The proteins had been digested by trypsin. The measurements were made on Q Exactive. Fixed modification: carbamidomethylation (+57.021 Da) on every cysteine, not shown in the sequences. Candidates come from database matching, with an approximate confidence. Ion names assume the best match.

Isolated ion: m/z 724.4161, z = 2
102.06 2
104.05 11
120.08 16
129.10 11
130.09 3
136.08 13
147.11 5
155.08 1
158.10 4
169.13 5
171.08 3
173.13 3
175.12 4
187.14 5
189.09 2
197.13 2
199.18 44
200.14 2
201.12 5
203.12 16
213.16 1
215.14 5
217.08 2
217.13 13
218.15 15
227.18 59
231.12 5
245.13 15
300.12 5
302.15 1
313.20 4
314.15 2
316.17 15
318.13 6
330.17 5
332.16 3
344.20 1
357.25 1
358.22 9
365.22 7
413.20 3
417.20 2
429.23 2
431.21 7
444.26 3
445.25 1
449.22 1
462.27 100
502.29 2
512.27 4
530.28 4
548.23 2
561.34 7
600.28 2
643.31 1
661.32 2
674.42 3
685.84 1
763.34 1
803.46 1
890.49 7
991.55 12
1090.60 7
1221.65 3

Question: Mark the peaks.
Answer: [(147.11, "y1"), (218.15, "y2"), (365.22, "y3"), (462.27, "y4"), (561.34, "y5"), (674.42, "y6"), (803.46, "y7"), (991.55, "y9"), (1221.65, "y11"), (227.18, "b2"), (358.22, "b3"), (129.10, "y1-H2O"), (130.09, "y1-NH3"), (200.14, "y2-H2O"), (201.12, "y2-NH3"), (444.26, "y4-H2O"), (199.18, "a2"), (169.13, "int(VP-CO)"), (171.08, "int(TS-H2O)"), (189.09, "int(TS)"), (197.13, "int(VP)"), (203.12, "int(MV-CO)"), (213.16, "int(LV)"), (217.08, "int(SE)"), (217.13, "int(PF-CO)"), (231.12, "int(MV)"), (245.13, "int(PF)"), (300.12, "int(TSE-H2O)"), (314.15, "int(MVT-H2O)"), (316.17, "int(PFA)"), (318.13, "int(TSE)"), (330.17, "int(SEL)"), (332.16, "int(MVT)"), (344.20, "int(LMV)"), (417.20, "int(VTSE)"), (429.23, "int(SELV)"), (431.21, "int(TSEL)"), (102.06, "imm(E)"), (104.05, "imm(M)"), (120.08, "imm(F)")]

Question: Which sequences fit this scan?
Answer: ILMVTSELVPFAK [high]

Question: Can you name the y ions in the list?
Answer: y1, y2, y3, y4, y5, y6, y7, y9 and y11.

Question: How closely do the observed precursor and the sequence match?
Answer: Calculated m/z 724.4151 implies an error of +1.4 ppm.

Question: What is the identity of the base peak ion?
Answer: m/z 462.27 is y4: the last 4 residues (PFAK), charge 1+.